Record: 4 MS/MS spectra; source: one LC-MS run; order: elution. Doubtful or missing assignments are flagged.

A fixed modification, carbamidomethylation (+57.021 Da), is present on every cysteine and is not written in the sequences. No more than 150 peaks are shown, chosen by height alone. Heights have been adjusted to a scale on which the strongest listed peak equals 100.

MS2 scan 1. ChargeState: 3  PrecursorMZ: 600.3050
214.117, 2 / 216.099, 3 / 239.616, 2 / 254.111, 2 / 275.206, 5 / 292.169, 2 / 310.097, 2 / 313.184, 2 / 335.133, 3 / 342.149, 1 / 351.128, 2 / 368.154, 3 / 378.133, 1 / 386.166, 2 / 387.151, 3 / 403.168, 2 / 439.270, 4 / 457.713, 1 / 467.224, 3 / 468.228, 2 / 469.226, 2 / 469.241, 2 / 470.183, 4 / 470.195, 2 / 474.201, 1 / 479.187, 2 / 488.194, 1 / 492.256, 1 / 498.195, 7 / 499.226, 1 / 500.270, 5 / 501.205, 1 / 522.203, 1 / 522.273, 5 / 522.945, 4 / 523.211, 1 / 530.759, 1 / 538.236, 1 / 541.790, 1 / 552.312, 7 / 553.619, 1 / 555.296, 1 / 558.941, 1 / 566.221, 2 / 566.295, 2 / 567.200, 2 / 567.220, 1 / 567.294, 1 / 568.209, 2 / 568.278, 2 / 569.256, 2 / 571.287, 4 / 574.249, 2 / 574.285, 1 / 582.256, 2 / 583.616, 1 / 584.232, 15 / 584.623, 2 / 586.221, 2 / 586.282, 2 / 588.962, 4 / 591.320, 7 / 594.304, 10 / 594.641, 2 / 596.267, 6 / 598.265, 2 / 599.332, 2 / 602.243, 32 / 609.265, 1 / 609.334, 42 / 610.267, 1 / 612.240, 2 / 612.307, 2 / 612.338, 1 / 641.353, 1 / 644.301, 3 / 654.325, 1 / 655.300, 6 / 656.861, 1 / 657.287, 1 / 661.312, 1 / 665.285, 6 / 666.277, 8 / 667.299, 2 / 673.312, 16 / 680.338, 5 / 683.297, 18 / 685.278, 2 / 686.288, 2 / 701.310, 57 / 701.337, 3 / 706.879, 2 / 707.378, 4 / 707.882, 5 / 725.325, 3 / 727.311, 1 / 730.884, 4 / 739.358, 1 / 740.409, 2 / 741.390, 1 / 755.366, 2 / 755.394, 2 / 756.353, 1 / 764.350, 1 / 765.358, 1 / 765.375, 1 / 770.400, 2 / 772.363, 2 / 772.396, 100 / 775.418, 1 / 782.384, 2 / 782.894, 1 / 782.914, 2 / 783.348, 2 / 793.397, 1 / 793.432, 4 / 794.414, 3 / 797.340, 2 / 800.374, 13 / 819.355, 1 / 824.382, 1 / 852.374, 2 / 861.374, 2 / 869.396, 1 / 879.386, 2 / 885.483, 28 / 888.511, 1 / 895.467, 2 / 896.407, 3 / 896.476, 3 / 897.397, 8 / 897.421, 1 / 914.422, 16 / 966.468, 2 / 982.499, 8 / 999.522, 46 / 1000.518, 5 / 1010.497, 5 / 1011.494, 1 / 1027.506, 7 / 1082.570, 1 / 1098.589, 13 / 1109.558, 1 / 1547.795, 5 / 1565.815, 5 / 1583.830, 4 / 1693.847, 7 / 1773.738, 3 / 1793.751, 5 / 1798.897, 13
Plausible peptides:
* SEST(-18.01)TNVVNIYGNYKK (confidence 0.30)
* SES(-18.01)TTNVVNIYGNYKK (confidence 0.25)
* S(-18.01)ESTTNVVNIYGNYKK (confidence 0.20)
* SE(-18.01)STTNVVNIYGNYKK (confidence 0.15)
These differ only in where the modification sits.
Labelled peaks for the leading candidate: 275.206 y2, 552.312 y4, 609.334 y5, 772.396 y6, 885.483 y7, 999.522 y8, 500.270 y8 2+, 1098.589 y9, 706.879 y12 2+, 387.151 b4, 488.194 b5, 602.243 b6, 701.310 b7, 800.374 b8, 914.422 b9, 1027.506 b10, 755.366 y6-NH3, 982.499 y8-NH3, 782.914 y14-H2O 2+, 1693.847 y15-H2O, 470.183 b5-H2O, 584.232 b6-H2O, 683.297 b7-H2O, 783.348 b8-NH3, 896.407 b9-H2O, 897.397 b9-NH3, 574.249 a6, 673.312 a7, 594.304 p-H2O 3+, 1798.897 p, 214.117 int NV, 216.099 int TN, 313.184 int NVV, 335.133 int YGN, 386.166 int ST(-18.01)TN, 498.195 int YGNY, 594.641 p-H2O 3+ isotope, 1000.518 y8 isotope

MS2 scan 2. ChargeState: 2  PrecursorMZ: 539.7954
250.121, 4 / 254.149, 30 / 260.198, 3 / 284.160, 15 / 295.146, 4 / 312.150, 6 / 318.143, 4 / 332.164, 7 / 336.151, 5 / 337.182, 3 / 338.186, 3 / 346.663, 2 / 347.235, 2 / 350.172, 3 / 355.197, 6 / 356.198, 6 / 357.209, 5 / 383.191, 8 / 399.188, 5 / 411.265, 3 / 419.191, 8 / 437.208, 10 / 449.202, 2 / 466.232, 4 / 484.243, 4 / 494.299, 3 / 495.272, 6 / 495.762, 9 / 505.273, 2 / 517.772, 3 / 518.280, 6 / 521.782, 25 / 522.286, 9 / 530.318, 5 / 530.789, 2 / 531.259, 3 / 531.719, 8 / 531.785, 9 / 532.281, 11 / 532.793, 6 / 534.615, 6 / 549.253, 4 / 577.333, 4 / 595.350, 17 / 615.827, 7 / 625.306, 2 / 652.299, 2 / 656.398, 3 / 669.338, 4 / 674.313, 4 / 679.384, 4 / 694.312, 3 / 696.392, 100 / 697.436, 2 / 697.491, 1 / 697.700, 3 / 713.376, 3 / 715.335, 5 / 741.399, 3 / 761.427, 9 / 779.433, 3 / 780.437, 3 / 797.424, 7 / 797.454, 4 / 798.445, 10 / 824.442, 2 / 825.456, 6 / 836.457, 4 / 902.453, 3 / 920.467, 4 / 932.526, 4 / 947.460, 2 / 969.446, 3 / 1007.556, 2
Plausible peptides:
* AN(-17.03)LTTTFSIK (confidence 0.70)
Labelled peaks: 260.198 y2, 347.235 y3, 494.299 y4, 595.350 y5, 696.392 y6, 797.454 y7, 1007.556 y9, 383.191 b4, 484.243 b5, 577.333 y5-H2O, 679.384 y6-NH3, 779.433 y7-H2O, 495.272 y9-H2O 2+, 495.762 y9-NH3 2+, 466.232 b5-H2O, 715.335 b7-NH3, 254.149 a3, 530.789 p-H2O 2+, 332.164 int TTF-H2O, 350.172 int TTF, 437.208 int TTFS

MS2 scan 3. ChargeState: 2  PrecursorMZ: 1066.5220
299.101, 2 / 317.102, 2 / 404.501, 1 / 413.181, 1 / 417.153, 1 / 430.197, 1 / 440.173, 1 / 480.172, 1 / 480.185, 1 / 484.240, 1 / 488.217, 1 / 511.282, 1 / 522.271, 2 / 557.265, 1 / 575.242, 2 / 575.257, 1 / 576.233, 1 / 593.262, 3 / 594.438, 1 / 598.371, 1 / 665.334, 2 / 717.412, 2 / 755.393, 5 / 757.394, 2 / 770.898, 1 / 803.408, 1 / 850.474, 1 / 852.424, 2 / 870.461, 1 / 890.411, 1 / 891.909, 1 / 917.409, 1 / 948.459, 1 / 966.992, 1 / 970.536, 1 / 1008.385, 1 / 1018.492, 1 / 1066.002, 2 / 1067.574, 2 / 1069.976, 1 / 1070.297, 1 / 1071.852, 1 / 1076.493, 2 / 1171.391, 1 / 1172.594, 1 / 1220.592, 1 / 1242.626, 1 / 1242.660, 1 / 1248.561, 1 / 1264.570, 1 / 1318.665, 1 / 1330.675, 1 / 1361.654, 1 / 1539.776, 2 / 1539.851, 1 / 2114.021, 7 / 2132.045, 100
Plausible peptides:
* SNDIYPISADSTLPFAQHR (confidence 0.90)
Labelled peaks: 511.282 y4, 755.393 y6, 1242.626 y11, 665.334 y12 2+, 1539.776 y14, 430.197 b4, 593.262 b5, 803.408 b7, 890.411 b8, 1076.493 b10, 1264.570 b12, 299.101 b3-H2O, 575.242 b5-H2O, 576.233 b5-NH3, 2132.045 p

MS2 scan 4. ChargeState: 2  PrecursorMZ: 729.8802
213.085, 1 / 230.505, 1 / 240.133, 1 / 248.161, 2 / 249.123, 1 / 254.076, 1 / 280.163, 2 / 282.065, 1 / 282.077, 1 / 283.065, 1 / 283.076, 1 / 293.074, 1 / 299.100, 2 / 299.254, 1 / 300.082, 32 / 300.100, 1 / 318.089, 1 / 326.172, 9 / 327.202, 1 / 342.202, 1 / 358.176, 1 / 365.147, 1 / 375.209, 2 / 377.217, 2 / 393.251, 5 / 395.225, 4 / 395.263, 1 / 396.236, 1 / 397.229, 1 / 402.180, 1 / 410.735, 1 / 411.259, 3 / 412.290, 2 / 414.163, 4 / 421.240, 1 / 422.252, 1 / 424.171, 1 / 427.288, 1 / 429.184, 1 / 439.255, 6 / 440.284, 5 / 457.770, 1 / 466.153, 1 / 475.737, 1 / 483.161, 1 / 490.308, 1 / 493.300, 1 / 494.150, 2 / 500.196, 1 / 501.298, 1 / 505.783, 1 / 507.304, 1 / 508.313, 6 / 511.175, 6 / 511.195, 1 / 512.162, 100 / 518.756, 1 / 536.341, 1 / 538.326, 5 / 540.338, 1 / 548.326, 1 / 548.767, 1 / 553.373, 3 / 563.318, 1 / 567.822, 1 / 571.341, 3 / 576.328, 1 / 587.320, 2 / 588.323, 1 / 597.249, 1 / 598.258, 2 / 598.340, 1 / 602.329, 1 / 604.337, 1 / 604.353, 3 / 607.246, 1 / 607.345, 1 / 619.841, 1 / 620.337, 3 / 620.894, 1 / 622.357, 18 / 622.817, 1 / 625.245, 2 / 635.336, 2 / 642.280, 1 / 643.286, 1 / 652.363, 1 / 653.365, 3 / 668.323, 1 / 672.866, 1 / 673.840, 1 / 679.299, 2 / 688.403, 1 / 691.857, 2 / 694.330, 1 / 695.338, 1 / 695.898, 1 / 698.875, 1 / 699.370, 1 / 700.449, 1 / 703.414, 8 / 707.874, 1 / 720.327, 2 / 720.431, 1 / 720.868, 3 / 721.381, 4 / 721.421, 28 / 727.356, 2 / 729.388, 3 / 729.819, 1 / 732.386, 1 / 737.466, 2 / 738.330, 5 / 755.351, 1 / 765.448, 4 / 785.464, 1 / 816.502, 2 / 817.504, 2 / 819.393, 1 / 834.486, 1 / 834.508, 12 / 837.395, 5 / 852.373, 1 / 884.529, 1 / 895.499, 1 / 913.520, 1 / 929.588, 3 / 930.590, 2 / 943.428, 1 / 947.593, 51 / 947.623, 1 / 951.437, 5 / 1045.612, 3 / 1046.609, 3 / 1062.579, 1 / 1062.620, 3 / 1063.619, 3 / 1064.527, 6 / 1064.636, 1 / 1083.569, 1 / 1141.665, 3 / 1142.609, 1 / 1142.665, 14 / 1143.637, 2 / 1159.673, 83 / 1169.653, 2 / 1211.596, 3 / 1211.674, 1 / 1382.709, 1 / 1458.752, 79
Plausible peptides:
* SDN(-17.03)PDLLVNIFTK (confidence 0.70)
Labelled peaks: 248.161 y2, 395.225 y3, 508.313 y4, 622.357 y5, 721.421 y6, 834.508 y7, 947.593 y8, 1062.620 y9, 1159.673 y10, 300.082 b3, 512.162 b5, 625.245 b6, 738.330 b7, 837.395 b8, 951.437 b9, 1064.527 b10, 1211.596 b11, 377.217 y3-H2O, 490.308 y4-H2O, 703.414 y6-H2O, 816.502 y7-H2O, 929.588 y8-H2O, 1141.665 y10-H2O, 571.341 y10-H2O 2+, 619.841 y11-H2O 2+, 620.337 y11-NH3 2+, 494.150 b5-H2O, 720.327 b7-H2O, 819.393 b8-H2O, 597.249 a6, 720.868 p-H2O 2+, 1458.752 p, 213.085 int PD, 249.123 int FT, 326.172 int PDL, 327.202 int LVN, 342.202 int DLL, 439.255 int PDLL, 440.284 int LLVN, 538.326 int PDLLV, 652.363 int PDLLVN, 930.590 y8-H2O isotope, 1063.619 y9 isotope

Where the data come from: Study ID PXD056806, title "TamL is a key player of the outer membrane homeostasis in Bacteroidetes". The material is from Flavobacterium johnsoniae. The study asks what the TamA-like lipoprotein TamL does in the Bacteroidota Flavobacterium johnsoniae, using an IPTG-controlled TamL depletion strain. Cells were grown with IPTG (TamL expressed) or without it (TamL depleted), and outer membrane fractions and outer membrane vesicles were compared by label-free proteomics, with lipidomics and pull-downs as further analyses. Recorded for this sample: medium: CYE medium. Enzymatic digestion was performed using trypsin. Run on timsTOF Pro.